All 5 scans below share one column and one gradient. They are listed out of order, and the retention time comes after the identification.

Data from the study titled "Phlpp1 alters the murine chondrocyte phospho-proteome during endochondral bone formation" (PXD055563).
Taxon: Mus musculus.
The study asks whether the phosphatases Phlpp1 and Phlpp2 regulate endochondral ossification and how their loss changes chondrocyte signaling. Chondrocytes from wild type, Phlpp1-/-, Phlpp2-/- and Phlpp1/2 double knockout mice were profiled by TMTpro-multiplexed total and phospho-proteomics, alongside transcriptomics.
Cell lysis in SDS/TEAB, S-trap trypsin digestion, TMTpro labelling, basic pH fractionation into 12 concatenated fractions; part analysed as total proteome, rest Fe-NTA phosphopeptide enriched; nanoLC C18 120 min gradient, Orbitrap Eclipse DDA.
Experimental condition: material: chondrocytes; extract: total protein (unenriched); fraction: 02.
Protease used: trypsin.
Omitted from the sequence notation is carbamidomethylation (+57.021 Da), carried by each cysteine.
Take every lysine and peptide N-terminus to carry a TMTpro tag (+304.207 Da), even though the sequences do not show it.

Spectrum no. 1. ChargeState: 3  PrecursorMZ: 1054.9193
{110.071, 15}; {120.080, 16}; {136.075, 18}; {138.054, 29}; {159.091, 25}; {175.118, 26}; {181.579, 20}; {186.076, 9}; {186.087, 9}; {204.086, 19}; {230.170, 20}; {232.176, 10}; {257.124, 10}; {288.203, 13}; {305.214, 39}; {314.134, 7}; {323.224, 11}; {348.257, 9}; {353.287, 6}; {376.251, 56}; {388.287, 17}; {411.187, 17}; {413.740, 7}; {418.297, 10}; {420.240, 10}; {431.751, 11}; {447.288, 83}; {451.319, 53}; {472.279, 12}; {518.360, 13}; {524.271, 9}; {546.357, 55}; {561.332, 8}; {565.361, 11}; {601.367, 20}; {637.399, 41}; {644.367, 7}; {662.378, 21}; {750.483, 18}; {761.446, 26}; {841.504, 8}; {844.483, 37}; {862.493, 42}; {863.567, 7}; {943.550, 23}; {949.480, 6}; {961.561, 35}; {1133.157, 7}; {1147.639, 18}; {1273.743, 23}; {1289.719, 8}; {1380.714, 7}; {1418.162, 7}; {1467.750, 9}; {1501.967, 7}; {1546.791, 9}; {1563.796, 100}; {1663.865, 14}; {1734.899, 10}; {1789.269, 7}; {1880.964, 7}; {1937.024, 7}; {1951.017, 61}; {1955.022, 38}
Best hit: AGQTVTVWAANAGVTASPPTDLIWK - near certain
Assigned peaks: 451.32: y1, 637.40: y2, 750.48: y3, 863.57: y4, 1273.74: y8, 376.25: b1, 561.33: b3, 662.38: b4, 761.45: b5, 862.49: b6, 961.56: b7, 1147.64: b8, 1289.72: b10, 644.37: b4-H2O, 844.48: b6-H2O, 943.55: b7-H2O, 348.26: a1, 257.12: internal AAN, 314.13: internal PTD, 411.19: internal PPTD, 524.27: internal PPTDL, 159.09: W immonium, 305.21: intact tag
Eluted at 116.8 min

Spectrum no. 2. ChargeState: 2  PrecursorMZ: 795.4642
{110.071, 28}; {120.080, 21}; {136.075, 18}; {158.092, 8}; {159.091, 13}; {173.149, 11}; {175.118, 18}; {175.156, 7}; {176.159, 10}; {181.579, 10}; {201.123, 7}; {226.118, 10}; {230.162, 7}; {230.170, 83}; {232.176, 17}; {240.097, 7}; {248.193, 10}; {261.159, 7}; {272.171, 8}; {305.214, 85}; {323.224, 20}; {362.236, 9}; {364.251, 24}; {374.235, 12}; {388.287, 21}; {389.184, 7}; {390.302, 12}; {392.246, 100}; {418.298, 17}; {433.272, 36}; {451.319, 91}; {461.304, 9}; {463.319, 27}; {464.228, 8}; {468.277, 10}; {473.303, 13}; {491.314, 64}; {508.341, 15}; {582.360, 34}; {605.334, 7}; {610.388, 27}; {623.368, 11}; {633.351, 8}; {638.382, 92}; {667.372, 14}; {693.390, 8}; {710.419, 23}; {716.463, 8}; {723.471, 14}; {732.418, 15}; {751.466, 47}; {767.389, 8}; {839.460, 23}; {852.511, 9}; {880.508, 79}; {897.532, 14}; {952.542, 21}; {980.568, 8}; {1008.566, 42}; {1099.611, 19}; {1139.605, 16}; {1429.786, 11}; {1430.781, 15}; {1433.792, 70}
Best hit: SVFLEQMK - near certain
Assigned peaks: 451.32: y1, 582.36: y2, 710.42: y3, 839.46: y4, 952.54: y5, 1099.61: y6, 392.25: b1, 491.31: b2, 638.38: b3, 751.47: b4, 880.51: b5, 1008.57: b6, 1139.61: b7, 693.39: y3-NH3, 473.30: b2-H2O, 364.25: a1, 463.32: a2, 610.39: a3, 723.47: a4, 852.51: a5, 980.57: a6, 261.16: internal FL, 120.08: F immonium, 305.21: intact tag
Eluted at 90.3 min

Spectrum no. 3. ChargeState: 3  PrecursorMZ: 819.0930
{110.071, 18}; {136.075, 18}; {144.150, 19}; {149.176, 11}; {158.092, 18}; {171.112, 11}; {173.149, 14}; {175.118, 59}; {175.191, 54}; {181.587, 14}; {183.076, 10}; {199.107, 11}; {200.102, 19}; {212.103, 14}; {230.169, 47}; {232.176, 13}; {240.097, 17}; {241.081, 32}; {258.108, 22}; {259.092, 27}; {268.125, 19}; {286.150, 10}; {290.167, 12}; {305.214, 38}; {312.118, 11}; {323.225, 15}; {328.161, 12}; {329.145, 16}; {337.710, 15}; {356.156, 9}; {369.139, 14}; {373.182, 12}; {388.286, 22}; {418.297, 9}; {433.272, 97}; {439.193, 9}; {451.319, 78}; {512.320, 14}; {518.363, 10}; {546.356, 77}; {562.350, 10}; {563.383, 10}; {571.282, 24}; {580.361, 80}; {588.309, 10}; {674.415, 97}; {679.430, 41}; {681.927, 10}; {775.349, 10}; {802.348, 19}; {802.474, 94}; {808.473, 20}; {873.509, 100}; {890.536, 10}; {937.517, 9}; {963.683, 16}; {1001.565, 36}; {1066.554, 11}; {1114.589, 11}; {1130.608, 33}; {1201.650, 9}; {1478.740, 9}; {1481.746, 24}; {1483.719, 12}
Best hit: QLQQAQEAGMEEEVEK - near certain
Assigned peaks: 451.32: y1, 580.36: y2, 679.43: y3, 808.47: y4, 937.52: y5, 1066.55: y6, 433.27: b1, 546.36: b2, 674.42: b3, 802.47: b4, 873.51: b5, 1001.57: b6, 1130.61: b7, 1201.65: b8, 562.35: y2-H2O, 518.36: a2, 200.10: internal QA, 240.10: internal QE-H2O, 241.08: internal EE-H2O, 258.11: internal QE, 259.09: internal EE, 328.16: internal QQA, 329.15: internal AQE, 305.21: intact tag
Eluted at 70.0 min

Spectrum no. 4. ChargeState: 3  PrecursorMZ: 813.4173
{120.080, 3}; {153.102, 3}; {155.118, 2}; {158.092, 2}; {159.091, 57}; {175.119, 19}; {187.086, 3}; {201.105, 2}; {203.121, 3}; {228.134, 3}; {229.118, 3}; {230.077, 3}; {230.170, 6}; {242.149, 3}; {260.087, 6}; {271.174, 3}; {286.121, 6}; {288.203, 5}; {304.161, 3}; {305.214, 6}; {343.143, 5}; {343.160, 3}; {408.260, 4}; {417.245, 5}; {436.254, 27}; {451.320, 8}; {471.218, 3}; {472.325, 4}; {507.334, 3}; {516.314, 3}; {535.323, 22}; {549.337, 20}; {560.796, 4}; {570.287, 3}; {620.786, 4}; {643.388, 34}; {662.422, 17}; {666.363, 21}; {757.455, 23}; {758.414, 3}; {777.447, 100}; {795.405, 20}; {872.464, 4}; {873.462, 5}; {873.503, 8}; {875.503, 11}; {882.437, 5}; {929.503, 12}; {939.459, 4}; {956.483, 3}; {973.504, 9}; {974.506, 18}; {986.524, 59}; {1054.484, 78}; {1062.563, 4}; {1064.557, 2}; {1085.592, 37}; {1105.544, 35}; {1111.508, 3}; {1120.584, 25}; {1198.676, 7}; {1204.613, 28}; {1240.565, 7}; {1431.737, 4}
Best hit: MVMESGDWLVGGDLQVLER - near certain
Assigned peaks: 175.12: y1, 304.16: y2, 417.25: y3, 516.31: y4, 757.46: y6, 929.50: y8, 986.52: y9, 1085.59: y10, 1198.68: y11, 436.25: b1, 535.32: b2, 666.36: b3, 795.41: b4, 882.44: b5, 939.46: b6, 1054.48: b7, 1240.57: b8, 158.09: y1-NH3, 408.26: a1, 228.13: internal QV, 229.12: internal DL, 230.08: internal GGD, 242.15: internal LQ, 260.09: internal SGD, 343.16: internal GGDL, 159.09: W immonium, 305.21: intact tag
Apparently also in the isolation window: MLLDPMGGIVMTNDGNAILR [z=3] - 288.20: y2, 472.33: y4, 549.34: b2, 643.39: y6, 662.42: b3, 758.41: y7, 777.45: b4, 973.50: y9, 1062.56: b7
Eluted at 120.0 min

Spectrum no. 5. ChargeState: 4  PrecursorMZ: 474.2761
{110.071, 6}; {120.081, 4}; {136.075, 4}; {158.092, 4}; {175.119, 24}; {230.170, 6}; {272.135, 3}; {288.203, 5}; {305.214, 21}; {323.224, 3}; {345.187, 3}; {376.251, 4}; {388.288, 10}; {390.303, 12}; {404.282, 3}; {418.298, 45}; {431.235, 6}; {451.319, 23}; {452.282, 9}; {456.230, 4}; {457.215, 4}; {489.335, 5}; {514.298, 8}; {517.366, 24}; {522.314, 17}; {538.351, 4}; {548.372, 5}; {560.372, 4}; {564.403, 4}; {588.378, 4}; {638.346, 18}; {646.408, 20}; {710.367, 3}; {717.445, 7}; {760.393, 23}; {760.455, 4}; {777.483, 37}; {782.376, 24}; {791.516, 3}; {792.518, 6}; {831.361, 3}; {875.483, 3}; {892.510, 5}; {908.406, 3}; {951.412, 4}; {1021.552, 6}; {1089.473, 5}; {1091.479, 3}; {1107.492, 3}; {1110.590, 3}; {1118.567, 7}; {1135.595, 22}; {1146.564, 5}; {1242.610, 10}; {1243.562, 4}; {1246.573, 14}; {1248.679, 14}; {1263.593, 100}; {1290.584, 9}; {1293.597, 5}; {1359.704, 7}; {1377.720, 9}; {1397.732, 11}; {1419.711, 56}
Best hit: LVELNEDVRPHIR - near certain
Assigned peaks: 175.12: y1, 288.20: y2, 522.31: y4, 777.48: y6, 892.51: y7, 1021.55: y8, 1135.60: y9, 1248.68: y10, 1377.72: y11, 345.19: y11(4+), 418.30: b1, 517.37: b2, 646.41: b3, 158.09: y1-NH3, 760.46: y6-NH3, 875.48: y7-NH3, 1118.57: y9-NH3, 1359.70: y11-H2O, 390.30: a1, 110.07: H immonium, 305.21: intact tag
Eluted at 71.9 min